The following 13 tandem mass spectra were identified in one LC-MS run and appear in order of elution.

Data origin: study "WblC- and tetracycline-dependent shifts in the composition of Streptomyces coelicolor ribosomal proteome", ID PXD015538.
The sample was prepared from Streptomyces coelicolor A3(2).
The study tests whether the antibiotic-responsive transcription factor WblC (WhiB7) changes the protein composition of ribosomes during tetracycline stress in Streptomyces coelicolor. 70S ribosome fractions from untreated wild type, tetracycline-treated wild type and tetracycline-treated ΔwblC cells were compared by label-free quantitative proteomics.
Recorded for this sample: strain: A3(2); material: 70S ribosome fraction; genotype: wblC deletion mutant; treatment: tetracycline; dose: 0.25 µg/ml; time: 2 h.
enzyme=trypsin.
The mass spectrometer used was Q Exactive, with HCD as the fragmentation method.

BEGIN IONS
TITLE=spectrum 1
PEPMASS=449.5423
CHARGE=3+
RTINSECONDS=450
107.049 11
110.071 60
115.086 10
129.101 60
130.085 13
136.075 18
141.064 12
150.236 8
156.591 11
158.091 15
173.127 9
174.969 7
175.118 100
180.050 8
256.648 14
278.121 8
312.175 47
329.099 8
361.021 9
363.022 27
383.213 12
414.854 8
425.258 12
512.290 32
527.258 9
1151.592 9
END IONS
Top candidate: NYRNDGDSIHR [fairly confident]
Monoisotopic mass: 1345.6123 Da; Precursor mass error: -5.4 ppm; Explained intensity: 58%; Neutral mass: 1345.605 Da
Explained peaks: immonium H (110.071), immonium Y (136.075), y2++ (156.591), y1-NH3 (158.091), y1 (175.118), y4++ (256.648), y2 (312.175), y3 (425.258), y4 (512.290)

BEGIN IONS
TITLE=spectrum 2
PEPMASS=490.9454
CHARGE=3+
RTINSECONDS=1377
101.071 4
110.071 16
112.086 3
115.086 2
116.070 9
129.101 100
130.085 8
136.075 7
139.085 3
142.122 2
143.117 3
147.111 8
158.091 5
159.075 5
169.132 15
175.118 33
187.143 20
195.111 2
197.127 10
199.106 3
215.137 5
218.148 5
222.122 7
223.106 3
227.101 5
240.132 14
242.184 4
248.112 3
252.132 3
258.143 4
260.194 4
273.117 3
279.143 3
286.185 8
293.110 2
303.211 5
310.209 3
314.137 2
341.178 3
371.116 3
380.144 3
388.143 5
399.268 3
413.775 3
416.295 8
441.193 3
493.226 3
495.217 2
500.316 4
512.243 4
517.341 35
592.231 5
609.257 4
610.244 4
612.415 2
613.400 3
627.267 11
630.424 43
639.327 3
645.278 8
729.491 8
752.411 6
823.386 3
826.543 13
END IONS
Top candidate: EKTGNDPVITLKR [confident]
Monoisotopic mass: 1469.8202 Da; Precursor mass error: -4.0 ppm; Explained intensity: 55%; Neutral mass: 1469.814 Da
Explained peaks: immonium R-NH3 (112.086), y1-NH3 (158.091), int TG (159.075), int PV-CO (169.132), y1 (175.118), int IT-CO (187.143), int PV (197.127), int IT (215.137), b2-H2O (240.132), int LK (242.184), b2 (258.143), int TGN (273.117), y2-NH3 (286.185), y2 (303.211), int PVI (310.209), b6-H2O++ (314.137), b3-H2O (341.178), int TGND (388.143), y3-NH3 (399.268), y7++ (413.775), y3 (416.295), y4-NH3 (500.316), b5-H2O (512.243), y4 (517.341), y5-H2O (612.415), y5-NH3 (613.400), b6-H2O (627.267), y5 (630.424), b6 (645.278), y6 (729.491), b8-H2O (823.386), y7 (826.543)

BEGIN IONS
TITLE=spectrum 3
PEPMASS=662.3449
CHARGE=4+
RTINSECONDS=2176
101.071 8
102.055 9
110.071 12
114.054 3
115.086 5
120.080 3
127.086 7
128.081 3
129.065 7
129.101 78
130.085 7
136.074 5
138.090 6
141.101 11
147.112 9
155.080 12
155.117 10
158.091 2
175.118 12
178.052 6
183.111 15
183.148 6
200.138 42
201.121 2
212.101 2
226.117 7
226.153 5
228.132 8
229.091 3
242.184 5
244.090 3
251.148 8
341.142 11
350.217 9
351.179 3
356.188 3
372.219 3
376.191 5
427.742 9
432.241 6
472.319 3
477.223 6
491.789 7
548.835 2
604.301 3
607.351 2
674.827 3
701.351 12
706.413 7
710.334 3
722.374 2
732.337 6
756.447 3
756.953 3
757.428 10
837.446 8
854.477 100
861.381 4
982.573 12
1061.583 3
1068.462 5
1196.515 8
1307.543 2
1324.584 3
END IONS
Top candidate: NLQQGDRVENGPGADIKPGNNLALR [fairly confident]
Monoisotopic mass: 2645.3634 Da; Precursor mass error: -4.9 ppm; Explained intensity: 44%; Neutral mass: 2645.350 Da
Explained peaks: immonium Q (101.071), immonium E (102.055), y1-NH3 (158.091), y1 (175.118), a2 (200.138), int GPG (212.101), int PGA (226.117), b2 (228.132), int GAD (244.090), int PGAD (341.142), b3 (356.188), y8++ (427.742), y4 (472.319), y9++ (491.789), b14-NH3++ (710.334), y7 (757.428), y8-NH3 (837.446), y8 (854.477), y9 (982.573)

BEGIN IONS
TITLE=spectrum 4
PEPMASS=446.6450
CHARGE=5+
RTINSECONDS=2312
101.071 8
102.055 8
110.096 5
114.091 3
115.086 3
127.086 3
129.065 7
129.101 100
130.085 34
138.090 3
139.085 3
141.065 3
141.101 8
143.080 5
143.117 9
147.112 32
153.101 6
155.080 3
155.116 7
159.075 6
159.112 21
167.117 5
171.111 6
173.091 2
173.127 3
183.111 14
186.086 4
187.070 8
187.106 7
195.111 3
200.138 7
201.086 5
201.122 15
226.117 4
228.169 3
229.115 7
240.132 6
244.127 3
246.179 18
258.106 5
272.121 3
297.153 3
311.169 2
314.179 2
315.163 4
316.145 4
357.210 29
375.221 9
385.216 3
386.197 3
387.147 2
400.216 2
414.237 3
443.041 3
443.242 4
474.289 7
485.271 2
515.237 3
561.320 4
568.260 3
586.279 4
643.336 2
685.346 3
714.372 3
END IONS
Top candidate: VAKDAAEKAAESLKGAGASVEVK [fairly confident]
Monoisotopic mass: 2228.2012 Da; Precursor mass error: -5.6 ppm; Explained intensity: 62%; Neutral mass: 2228.189 Da
Explained peaks: immonium E (102.055), y1-H2O (129.101), y1-NH3 (130.085), b3-H2O++ (141.101), a2 (143.117), y1 (147.112), b2-H2O (153.101), b2 (171.111), int GAG (186.086), y2-H2O (228.169), y2 (246.179), int DAA (258.106), int AAE (272.121), int KGAG (314.179), int AKD (315.163), int SVE (316.145), y3-H2O (357.210), y3 (375.221), int AKDA (386.197), int DAAE (387.147), y9-H2O++ (400.216), p-H2O^5 (443.041), p-NH3^5 (443.242), y4 (474.289), b5 (485.271), y5 (561.320), b7 (685.346)

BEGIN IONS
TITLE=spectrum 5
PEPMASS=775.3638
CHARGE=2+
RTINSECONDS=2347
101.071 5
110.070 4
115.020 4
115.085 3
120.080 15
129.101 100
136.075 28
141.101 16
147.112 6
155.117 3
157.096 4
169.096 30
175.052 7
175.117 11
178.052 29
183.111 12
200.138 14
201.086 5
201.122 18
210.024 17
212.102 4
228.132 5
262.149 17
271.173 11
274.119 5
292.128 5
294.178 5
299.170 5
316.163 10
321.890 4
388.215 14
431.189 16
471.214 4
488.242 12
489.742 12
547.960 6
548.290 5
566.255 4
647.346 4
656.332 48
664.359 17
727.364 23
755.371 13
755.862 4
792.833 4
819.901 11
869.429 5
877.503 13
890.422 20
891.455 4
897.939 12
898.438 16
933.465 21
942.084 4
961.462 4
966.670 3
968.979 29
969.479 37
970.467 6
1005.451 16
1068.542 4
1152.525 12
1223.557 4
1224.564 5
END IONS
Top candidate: ASAPAFDYAPAPESR [confident]
Monoisotopic mass: 1548.7209 Da; Precursor mass error: -5.0 ppm; Explained intensity: 30%; Neutral mass: 1548.713 Da
Explained peaks: immonium F (120.080), immonium Y (136.075), y1 (175.117), b3-H2O (212.102), y2 (262.149), int PAF (316.163), int PAFD (431.189), y4-NH3 (471.214), y4 (488.242), y6 (656.332), y7 (727.364), y8 (890.422), y9 (1005.451), y10 (1152.525), y11 (1223.557), y11 M+1 (1224.564)

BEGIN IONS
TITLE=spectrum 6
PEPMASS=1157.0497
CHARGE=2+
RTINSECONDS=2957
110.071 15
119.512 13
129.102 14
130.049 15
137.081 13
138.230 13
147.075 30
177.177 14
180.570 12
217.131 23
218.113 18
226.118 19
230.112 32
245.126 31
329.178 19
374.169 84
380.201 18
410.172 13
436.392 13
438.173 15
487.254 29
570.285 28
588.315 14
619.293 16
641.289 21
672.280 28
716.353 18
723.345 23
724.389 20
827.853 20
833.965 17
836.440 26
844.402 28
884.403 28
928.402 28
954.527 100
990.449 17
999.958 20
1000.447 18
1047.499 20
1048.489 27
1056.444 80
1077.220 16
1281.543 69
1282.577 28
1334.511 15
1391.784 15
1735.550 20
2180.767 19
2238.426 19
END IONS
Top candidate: GDQHPHGAQQPQPFEITQVAQ [fairly confident]
Monoisotopic mass: 2312.0934 Da; Precursor mass error: -3.7 ppm; Explained intensity: 46%; Neutral mass: 2312.085 Da
Explained peaks: immonium H (110.071), y1-NH3 (130.049), y1 (147.075), y2 (218.113), int TQV (329.178), int PFE (374.169), b4 (438.173), int PFEI (487.254), int PHGAQQ (619.293), b12++ (641.289), b6 (672.280), int PFEITQ (716.353), b15++ (827.853), b16++ (884.403), b9 (928.402), b18-NH3++ (990.449), b19++ (1048.489), b10 (1056.444), b12 (1281.543)

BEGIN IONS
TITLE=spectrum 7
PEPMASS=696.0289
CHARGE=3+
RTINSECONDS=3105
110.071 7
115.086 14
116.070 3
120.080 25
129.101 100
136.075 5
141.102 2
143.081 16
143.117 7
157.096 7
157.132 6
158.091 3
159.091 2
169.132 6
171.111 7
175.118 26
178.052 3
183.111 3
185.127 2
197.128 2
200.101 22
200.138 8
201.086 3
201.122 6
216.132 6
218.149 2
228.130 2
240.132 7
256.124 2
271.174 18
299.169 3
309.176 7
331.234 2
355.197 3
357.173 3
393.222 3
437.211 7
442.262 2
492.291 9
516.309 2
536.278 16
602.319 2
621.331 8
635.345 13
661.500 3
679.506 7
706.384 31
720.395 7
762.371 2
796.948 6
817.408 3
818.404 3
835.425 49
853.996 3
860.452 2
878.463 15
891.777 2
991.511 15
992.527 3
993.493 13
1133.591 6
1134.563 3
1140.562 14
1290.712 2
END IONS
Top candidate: LAKETSTSKFDGTVEVAFR [confident]
Monoisotopic mass: 2085.0742 Da; Precursor mass error: -4.5 ppm; Explained intensity: 23%; Neutral mass: 2085.065 Da
Explained peaks: immonium F (120.080), a2 (157.132), y1-NH3 (158.091), y1 (175.118), b2 (185.127), y3 (393.222), b4 (442.262), y4 (492.291), y5 (621.331), y6 (720.395), y8-H2O (860.452), y8 (878.463), y9 (993.493), y10 (1140.562)

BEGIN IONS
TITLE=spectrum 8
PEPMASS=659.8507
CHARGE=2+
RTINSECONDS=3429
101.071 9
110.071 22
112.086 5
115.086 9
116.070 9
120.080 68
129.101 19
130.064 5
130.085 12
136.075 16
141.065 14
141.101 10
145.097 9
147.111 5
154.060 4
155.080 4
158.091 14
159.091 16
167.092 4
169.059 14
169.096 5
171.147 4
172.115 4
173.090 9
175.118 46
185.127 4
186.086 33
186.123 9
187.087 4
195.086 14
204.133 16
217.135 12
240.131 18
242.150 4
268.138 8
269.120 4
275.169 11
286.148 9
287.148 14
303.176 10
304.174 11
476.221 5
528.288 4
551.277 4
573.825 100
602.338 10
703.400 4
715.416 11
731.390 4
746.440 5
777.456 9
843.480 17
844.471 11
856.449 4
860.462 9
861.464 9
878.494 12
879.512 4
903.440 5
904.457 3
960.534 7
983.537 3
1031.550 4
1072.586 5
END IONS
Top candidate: GDFRQLWIQR [confident]
Monoisotopic mass: 1317.6942 Da; Precursor mass error: -5.6 ppm; Explained intensity: 44%; Neutral mass: 1317.687 Da
Explained peaks: immonium Q (101.071), immonium R-NH3 (112.086), immonium F (120.080), y1-NH3 (158.091), immonium W (159.091), y1 (175.118), int QL (242.150), y2-NH3 (286.148), y2 (303.176), int FR (304.174), b4 (476.221), y8++ (573.825), y4 (602.338), y5 (715.416), y6 (843.480), b7 (903.440)

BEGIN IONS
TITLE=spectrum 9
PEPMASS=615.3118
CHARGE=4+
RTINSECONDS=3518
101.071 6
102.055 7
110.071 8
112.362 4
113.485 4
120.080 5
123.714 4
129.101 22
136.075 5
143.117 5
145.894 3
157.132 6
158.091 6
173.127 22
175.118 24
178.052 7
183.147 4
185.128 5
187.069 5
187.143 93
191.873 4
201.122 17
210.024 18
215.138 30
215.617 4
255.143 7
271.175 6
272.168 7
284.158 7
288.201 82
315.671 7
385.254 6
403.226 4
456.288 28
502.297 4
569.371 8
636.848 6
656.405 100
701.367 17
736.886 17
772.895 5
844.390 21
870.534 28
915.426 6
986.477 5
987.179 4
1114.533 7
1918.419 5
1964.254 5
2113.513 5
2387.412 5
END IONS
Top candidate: LC[+57.0215]REVADAAAEEGRSLEVVDLR [fairly confident]
Monoisotopic mass: 2457.2282 Da; Precursor mass error: -4.1 ppm; Explained intensity: 29%; Neutral mass: 2457.218 Da
Explained peaks: immonium E (102.055), y1-NH3 (158.091), y1 (175.118), b3++ (215.617), y2-NH3 (271.175), y2 (288.201), y3 (403.226), y4 (502.297), y11++ (636.848), y12++ (701.367), y13++ (736.886), b7 (844.390), b8 (915.426), b9 (986.477)

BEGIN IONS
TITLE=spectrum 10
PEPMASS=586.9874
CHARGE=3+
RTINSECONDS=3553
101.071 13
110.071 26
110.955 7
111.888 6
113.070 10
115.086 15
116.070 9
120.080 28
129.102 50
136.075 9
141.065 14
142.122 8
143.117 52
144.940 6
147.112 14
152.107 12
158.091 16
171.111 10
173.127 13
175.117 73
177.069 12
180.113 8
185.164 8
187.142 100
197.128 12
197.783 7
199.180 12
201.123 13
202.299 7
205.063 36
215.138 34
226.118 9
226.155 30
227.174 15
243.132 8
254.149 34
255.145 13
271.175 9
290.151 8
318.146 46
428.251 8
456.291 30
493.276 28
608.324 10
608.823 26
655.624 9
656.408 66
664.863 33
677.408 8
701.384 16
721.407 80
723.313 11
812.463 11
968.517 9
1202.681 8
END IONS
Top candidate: M[+15.9949]GILLTEGARGEGGILR [fairly confident]
Monoisotopic mass: 1757.9458 Da; Precursor mass error: -3.1 ppm; Explained intensity: 36%; Neutral mass: 1757.940 Da
Explained peaks: b2-CH4SO (141.065), y1-NH3 (158.091), y1 (175.117), a2 (177.069), b2 (205.063), b3-CH4SO (254.149), y2-NH3 (271.175), a3 (290.151), b3 (318.146), y10++ (493.276), y12++ (608.324), y13++ (664.863), y7 (701.384), y14++ (721.407), y10-NH3 (968.517)

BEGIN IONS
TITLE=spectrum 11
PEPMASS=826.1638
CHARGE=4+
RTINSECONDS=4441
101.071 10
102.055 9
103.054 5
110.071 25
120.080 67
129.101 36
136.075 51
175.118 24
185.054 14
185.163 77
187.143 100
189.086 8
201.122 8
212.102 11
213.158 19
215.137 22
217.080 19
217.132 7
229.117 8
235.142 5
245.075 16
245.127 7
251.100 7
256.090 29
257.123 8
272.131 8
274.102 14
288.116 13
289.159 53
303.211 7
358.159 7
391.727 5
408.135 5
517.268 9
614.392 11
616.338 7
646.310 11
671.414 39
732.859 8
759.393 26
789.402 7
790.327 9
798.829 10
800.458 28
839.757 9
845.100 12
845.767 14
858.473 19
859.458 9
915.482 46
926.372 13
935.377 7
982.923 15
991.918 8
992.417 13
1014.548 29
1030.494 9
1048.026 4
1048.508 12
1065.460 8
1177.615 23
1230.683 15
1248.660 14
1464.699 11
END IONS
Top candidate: TLEDYFPNKVHQQEVNEPFKVLELDNR [fairly confident]
Monoisotopic mass: 3300.6415 Da; Precursor mass error: -4.7 ppm; Explained intensity: 55%; Neutral mass: 3300.626 Da
Explained peaks: immonium Q (101.071), immonium E (102.055), immonium H (110.071), immonium F (120.080), immonium Y (136.075), y1 (175.118), int VL-CO (185.163), a2 (187.143), int EV-CO (201.122), int PN (212.102), int VL (213.158), b2 (215.137), int ED-CO (217.080), int FP-CO (217.132), int EV (229.117), int ED (245.075), int FP (245.127), int QQ (257.123), y2-NH3 (272.131), y2 (289.159), int LED (358.159), int EDY (408.135), y4 (517.268), y5 (646.310), y6 (759.393), y21+++ (845.100), y17++ (1048.026), y10 (1230.683)

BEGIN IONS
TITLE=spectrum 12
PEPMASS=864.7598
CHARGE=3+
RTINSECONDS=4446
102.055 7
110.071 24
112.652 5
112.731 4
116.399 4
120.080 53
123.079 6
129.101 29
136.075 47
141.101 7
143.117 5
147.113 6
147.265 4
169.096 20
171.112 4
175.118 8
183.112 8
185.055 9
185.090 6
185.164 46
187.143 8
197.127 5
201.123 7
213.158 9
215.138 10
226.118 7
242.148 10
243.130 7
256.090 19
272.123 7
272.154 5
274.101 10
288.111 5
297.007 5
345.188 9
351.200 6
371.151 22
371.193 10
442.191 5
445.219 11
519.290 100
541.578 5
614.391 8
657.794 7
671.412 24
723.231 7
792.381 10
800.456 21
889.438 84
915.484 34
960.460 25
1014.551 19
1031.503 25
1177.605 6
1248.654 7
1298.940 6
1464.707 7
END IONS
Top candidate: GALEENGALEYTTIVAAPASDPAGFK [fairly confident]
Monoisotopic mass: 2591.2755 Da; Precursor mass error: -6.9 ppm; Explained intensity: 69%; Neutral mass: 2591.258 Da
Explained peaks: immonium E (102.055), immonium F (120.080), y1-H2O (129.101), immonium Y (136.075), int AP-CO (141.101), int VA-CO (143.117), y1 (147.113), int AP (169.096), int VA (171.112), int IV-CO (185.164), int TI-CO (187.143), int TI-H2O (197.127), int IV (213.158), int TI (215.138), int PAG (226.118), b3 (242.148), int LE (243.130), int ASD-H2O (256.090), int ASD (274.101), y3 (351.200), int PASD (371.151), b4 (371.193), y9++ (445.219), y5 (519.290), y8 (792.381), y9 (889.438), y10 (960.460), y11 (1031.503)

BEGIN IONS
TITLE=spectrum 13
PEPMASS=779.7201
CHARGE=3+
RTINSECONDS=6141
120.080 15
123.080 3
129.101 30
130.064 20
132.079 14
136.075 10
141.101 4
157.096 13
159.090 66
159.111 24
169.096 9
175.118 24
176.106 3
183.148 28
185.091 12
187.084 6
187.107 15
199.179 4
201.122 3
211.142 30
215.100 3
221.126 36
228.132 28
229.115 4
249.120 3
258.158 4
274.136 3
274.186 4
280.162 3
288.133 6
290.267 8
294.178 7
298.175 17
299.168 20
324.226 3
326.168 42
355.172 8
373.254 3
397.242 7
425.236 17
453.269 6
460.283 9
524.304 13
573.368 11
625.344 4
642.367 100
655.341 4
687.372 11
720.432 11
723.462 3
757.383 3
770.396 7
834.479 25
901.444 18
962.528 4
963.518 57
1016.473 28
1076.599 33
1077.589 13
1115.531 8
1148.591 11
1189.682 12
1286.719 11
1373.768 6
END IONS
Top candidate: TFPIDVVYTWVDGSDPAWIR [fairly confident]
Monoisotopic mass: 2336.1477 Da; Precursor mass error: -4.0 ppm; Explained intensity: 41%; Neutral mass: 2336.138 Da
Explained peaks: immonium F (120.080), immonium Y (136.075), immonium W (159.090), y1 (175.118), a2 (221.126), b2 (249.120), int PID (326.168), int PAW (355.172), int PIDV (425.236), int PIDVV (524.304), y5-NH3 (625.344), y5 (642.367), b6-H2O (655.341), y6 (757.383), y8 (901.444), y9 (1016.473), y10 (1115.531)
Likely co-fragmented peptide: SVSPLIENFLSVVR (2+, m/z 780.44): b2 (187.107), b3 (274.136), y2 (274.186), y3 (373.254), y4 (460.283), y5 (573.368), y6 (720.432), y7 (834.479), y8 (963.518), y9 (1076.599), y10 (1189.682), y12 (1373.768)